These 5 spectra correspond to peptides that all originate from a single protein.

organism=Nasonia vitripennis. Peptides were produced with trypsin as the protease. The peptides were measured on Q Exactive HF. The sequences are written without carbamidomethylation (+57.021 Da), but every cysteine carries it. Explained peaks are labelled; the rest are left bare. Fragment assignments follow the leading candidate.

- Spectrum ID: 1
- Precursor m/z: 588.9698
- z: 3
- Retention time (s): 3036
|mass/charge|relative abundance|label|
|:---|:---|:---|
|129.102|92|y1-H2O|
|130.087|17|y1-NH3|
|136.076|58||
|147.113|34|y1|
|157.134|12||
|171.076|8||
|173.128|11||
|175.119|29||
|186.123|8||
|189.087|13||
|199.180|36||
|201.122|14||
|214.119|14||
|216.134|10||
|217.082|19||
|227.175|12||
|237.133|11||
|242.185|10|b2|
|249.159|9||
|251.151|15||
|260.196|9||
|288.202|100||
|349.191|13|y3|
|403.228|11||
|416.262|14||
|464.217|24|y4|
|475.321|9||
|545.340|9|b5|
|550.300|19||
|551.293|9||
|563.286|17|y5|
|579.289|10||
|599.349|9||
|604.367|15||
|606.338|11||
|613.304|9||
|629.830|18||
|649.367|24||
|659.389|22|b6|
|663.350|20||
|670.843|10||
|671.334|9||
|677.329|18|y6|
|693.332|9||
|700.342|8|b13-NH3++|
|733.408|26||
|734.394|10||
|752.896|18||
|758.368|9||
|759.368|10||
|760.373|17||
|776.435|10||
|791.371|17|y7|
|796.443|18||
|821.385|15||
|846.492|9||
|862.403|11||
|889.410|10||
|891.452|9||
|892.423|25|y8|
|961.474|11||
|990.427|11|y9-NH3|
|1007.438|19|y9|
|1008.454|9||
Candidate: LKGFVNVDTNNVDAMK [99%]

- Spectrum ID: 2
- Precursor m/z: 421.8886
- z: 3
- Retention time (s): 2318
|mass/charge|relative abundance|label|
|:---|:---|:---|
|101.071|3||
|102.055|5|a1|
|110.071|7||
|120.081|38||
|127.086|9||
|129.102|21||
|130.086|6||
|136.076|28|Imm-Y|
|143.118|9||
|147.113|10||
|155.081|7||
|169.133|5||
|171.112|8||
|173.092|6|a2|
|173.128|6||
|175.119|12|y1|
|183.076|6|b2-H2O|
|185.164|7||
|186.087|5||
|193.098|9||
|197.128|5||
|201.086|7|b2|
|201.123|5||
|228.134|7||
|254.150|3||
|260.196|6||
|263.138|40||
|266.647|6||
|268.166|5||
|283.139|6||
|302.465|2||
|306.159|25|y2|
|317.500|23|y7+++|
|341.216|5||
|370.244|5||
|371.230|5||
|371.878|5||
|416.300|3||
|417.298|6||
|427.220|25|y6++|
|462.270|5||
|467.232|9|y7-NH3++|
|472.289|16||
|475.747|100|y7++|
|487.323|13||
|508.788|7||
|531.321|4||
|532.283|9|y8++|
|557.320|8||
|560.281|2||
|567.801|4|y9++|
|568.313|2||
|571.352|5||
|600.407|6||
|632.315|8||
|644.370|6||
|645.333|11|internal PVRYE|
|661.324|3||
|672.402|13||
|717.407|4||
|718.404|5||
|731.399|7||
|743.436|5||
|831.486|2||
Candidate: EAIPVRYEMR [99%]

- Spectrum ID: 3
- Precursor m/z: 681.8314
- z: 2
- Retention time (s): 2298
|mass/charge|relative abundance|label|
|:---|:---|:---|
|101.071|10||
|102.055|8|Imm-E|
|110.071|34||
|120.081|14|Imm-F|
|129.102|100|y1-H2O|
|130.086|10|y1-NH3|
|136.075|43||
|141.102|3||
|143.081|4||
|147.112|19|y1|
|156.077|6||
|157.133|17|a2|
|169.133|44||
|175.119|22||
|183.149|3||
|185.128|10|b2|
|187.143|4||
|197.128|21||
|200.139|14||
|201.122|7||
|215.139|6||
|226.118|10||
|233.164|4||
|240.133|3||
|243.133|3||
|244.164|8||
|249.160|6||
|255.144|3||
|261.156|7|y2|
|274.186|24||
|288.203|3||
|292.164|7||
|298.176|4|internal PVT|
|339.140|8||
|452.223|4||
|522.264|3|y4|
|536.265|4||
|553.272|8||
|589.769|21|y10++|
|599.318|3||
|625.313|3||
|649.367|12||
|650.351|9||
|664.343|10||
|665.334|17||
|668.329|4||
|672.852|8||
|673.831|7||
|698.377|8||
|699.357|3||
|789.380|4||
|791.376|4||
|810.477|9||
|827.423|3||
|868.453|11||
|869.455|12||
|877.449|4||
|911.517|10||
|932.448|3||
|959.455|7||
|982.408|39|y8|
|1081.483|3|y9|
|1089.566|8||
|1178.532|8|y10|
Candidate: IAPVTDEDNFNK [99%]

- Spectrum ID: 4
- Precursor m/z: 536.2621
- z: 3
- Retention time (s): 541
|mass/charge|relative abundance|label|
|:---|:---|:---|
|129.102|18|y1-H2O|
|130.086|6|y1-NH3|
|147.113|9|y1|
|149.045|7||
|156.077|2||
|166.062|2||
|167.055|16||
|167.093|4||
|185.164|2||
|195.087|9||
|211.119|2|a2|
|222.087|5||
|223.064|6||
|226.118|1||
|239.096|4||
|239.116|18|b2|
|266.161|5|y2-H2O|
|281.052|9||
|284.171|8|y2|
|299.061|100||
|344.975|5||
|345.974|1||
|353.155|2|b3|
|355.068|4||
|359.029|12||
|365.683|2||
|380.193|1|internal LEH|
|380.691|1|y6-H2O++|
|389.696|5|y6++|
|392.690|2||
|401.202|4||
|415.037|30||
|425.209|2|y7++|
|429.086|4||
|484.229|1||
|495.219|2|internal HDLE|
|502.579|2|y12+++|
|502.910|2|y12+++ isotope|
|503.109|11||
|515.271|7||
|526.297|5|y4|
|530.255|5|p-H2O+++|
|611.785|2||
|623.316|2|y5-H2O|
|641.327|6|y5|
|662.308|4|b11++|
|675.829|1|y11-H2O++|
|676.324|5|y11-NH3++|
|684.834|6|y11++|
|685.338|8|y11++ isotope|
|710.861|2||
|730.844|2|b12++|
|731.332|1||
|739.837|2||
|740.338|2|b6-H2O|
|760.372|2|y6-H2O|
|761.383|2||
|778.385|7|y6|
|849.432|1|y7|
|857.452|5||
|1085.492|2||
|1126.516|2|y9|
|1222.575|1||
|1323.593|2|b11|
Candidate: THNKNYAHDLEHK [99%]

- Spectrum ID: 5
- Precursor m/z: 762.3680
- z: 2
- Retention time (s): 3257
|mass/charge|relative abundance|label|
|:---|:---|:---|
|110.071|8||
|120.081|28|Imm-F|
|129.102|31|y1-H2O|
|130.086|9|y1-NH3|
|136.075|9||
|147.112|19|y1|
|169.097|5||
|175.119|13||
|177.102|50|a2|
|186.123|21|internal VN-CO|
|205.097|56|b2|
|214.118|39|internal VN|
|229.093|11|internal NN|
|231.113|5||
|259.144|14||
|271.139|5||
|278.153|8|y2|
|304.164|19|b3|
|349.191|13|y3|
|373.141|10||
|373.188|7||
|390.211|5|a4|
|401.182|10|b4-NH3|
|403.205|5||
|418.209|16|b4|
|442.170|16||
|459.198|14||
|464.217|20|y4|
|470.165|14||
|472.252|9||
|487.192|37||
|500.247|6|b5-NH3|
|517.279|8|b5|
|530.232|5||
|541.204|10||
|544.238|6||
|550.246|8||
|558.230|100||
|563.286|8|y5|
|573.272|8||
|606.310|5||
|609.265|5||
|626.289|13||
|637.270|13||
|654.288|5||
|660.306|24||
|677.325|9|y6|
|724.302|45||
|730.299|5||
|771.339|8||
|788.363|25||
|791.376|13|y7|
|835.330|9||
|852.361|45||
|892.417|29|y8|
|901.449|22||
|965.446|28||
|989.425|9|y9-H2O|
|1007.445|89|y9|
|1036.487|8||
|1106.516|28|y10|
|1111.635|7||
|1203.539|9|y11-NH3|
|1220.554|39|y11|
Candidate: GFVNVDTNNVDAMK [90%]

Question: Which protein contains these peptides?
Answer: Uncharacterized protein (100119862, A0A7M7GAV4).

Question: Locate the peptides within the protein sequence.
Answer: IAPVTDEDNFNK (86-97), EAIPVRYEMR (169-178), THNKNYAHDLEHK (254-266), LKGFVNVDTNNVDAMK (443-458), GFVNVDTNNVDAMK (445-458).

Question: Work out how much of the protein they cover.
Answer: The protein has 553 residues and they cover 51 of them (9%).